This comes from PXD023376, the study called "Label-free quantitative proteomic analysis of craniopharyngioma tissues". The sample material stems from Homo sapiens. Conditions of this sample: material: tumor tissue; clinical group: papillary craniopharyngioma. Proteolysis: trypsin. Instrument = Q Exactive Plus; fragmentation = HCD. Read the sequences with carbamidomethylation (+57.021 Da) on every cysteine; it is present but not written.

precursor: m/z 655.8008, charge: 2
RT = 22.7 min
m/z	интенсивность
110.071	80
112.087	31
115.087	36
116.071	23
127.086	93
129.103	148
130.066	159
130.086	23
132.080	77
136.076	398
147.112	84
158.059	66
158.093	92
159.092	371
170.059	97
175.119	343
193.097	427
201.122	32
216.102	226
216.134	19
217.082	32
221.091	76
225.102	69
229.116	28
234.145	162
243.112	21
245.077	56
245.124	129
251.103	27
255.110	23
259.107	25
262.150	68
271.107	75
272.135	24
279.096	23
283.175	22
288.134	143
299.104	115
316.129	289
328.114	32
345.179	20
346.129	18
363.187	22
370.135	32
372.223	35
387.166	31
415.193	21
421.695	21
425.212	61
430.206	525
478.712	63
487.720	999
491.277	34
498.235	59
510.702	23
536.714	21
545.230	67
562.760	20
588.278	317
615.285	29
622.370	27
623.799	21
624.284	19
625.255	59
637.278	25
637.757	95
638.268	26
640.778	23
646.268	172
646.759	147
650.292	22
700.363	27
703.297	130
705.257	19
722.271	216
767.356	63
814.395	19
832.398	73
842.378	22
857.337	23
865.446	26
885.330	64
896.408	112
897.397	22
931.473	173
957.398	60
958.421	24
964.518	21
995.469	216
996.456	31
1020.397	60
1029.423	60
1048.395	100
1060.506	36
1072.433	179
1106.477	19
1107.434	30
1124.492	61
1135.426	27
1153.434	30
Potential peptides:
* WEVEEM[+15.9949]KESK	0.99
Chemical formula: C56H87N13O21S
Monoisotopic mass: 1309.5860 Da
Mass error: +0.8 ppm
Explained intensity: 23%
Bonds covered: 8 of 9
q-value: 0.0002
Protein: Calnexin (CANX, P27824)
Measured neutral mass: 1309.587 Da
Ion assignments:
147.112	y1
234.145	y2
363.187	y3
491.277	y4
767.356	y6
896.408	y7
995.469	y8
498.235	y8++
1124.492	y9
562.760	y9++
316.129	b2
415.193	b3
129.103	y1-H2O
130.086	y1-NH3
216.134	y2-H2O
345.179	y3-H2O
832.398	y7-CH4SO
931.473	y8-CH4SO
1060.506	y9-CH4SO
288.134	a2
623.799	p-CH4SO++
159.092	Imm-W
Further peaks fit a co-eluting peptide: GYDDRDYYSR (2+, m/z 655.28): y1 175.119, b2 221.091, y2 262.150, y3 425.212, y4 588.278, b6 722.271, b7 885.330, b8 1048.395, b9 1135.426